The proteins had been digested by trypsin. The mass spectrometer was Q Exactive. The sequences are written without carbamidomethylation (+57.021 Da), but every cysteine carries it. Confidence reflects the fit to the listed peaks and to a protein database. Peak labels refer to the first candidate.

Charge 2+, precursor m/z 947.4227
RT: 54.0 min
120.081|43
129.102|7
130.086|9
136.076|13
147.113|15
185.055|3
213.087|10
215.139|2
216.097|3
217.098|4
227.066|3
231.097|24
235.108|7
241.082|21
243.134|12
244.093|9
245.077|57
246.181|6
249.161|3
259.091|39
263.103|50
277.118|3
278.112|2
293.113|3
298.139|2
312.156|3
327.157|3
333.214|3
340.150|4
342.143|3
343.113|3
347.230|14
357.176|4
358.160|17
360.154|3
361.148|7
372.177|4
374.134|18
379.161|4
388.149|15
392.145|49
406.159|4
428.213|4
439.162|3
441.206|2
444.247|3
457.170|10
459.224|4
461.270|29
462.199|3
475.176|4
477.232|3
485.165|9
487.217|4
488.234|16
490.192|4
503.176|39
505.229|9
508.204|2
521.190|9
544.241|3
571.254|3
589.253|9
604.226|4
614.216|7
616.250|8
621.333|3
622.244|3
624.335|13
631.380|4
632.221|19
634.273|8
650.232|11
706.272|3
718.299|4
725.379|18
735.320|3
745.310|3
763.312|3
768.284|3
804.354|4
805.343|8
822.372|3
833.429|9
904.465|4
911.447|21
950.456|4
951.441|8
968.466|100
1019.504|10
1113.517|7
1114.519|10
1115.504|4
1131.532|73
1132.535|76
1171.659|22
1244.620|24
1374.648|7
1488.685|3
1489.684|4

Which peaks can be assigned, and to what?
m/z 120.081: imm F
m/z 129.102: y(1)-H2O+
m/z 130.086: y(1)-NH3+
m/z 136.076: imm Y
m/z 147.113: y(1)+
m/z 215.139: internal EL-CO
m/z 216.097: internal NT
m/z 227.066: internal DE-H2O
m/z 231.097: a(2)+
m/z 235.108: internal FD-CO
m/z 241.082: b(2)-H2O+
m/z 243.134: internal EL
m/z 244.093: internal GGE
m/z 245.077: internal DE
m/z 246.181: y(2)+
m/z 259.091: b(2)+
m/z 263.103: internal FD
m/z 277.118: internal EF
m/z 278.112: internal YN
m/z 340.150: internal DEL-H2O
m/z 347.230: y(3)+
m/z 358.160: internal DEL
m/z 361.148: internal TYN-H2O
m/z 374.134: internal EFD-H2O
m/z 379.161: internal TYN
m/z 388.149: b(3)-H2O+
m/z 392.145: internal EFD
m/z 406.159: b(3)+
m/z 444.247: y(4)-NH3+
m/z 461.270: y(4)+
m/z 503.176: b(4)-H2O+
m/z 505.229: internal FDEL
m/z 508.204: internal ETYN
m/z 521.190: b(4)+
m/z 622.244: a(5)+
m/z 624.335: y(5)+
m/z 632.221: b(5)-H2O+
m/z 650.232: b(5)+
m/z 725.379: y(6)+
m/z 735.320: a(6)+
m/z 745.310: b(6)-H2O+
m/z 763.312: b(6)+
m/z 911.447: y(8)+
m/z 950.456: y(9)-H2O+
m/z 951.441: y(9)-NH3+
m/z 968.466: y(9)+
m/z 1113.517: y(10)-H2O+
m/z 1114.519: y(10)-NH3+
m/z 1115.504: y(10)-NH3+ isotope
m/z 1131.532: y(10)+
m/z 1132.535: y(10)+ isotope
m/z 1244.620: y(11)+
m/z 1488.685: y(13)+
m/z 1489.684: y(13)+ isotope

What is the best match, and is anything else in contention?
  EEFDELYGGETYNTVK - 0.99

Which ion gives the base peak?
At m/z 968.466 the ion is y(9)+, which denotes the last 9 residues (GGETYNTVK), charge 1+.